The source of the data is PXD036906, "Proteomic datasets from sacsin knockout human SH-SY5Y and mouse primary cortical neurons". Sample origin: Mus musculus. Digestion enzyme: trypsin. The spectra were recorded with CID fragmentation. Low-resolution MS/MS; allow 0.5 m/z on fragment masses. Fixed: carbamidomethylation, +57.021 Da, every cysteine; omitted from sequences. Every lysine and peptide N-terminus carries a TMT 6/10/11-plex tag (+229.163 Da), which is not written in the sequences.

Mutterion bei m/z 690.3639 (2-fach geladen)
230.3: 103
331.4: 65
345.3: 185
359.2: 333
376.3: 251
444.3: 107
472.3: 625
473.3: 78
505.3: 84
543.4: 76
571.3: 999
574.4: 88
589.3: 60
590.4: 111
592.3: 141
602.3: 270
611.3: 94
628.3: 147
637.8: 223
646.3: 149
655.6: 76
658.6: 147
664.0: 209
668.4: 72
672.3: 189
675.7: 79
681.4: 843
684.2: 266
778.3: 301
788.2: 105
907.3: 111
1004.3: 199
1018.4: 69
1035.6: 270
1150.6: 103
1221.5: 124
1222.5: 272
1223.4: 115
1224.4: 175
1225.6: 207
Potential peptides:
  DQEWSEK [0.99]
PTMs: only the fixed ones; Chemical formula: C55[13C]8H96N12[15N]2O20; Mass error: -0.1 ppm; Intensity explained: 40%; Bonds covered: 6 of 6; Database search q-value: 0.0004; From protein: Golgin subfamily A member 1 (Golga1, Q9CW79); Residues: 132-138; Taxon: Mus musculus; Measured neutral mass: 1378.713 Da; Stretches of unproven order: none
Assigned peaks: 681.4 -> prec-H2O++, 359.2 -> y1-NH3, 778.3 -> y4, 602.3 -> b3, 1035.6 -> y6, 376.3 -> y1, 1004.3 -> b6, 345.3 -> b1, 592.3 -> y3, 907.3 -> y5, 788.2 -> b4, 574.4 -> a3 or y3-H2O, 505.3 -> y2, 1018.4 -> y6-NH3